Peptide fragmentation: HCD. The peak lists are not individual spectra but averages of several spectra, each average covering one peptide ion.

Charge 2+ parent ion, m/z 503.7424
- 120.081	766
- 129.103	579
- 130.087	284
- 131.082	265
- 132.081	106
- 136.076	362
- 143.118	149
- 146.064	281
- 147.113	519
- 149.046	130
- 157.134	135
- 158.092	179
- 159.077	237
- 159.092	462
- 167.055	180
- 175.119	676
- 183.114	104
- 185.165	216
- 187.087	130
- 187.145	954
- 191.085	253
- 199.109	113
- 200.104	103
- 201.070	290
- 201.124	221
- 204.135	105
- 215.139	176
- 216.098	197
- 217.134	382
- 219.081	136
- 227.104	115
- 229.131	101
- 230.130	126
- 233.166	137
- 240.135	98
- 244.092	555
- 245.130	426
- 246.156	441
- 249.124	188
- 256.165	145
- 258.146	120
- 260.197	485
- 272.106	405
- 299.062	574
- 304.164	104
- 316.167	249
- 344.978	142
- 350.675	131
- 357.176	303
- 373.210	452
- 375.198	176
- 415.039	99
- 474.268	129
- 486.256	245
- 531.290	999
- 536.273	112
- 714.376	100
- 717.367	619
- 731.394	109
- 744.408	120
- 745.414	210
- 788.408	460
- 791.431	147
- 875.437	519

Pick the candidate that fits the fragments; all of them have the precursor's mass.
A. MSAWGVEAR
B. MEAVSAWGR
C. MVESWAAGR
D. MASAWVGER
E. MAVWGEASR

A, peptide MSAWGVEAR.

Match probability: 99%
Annotated peaks: 158.09 = y1-NH3+, 159.09 = imm. W, 175.12 = y1+, 191.09 = a2+, 201.07 = b2-H2O+, 219.08 = b2+, 229.13 = y2-NH3+, 246.16 = y2+, 272.11 = b3-H2O+, 350.68 = y6-NH3++, 357.18 = int. GVEA, 375.20 = y3+, 474.27 = y4+, 531.29 = y5+, 717.37 = y6+, 788.41 = y7+, 875.44 = y8+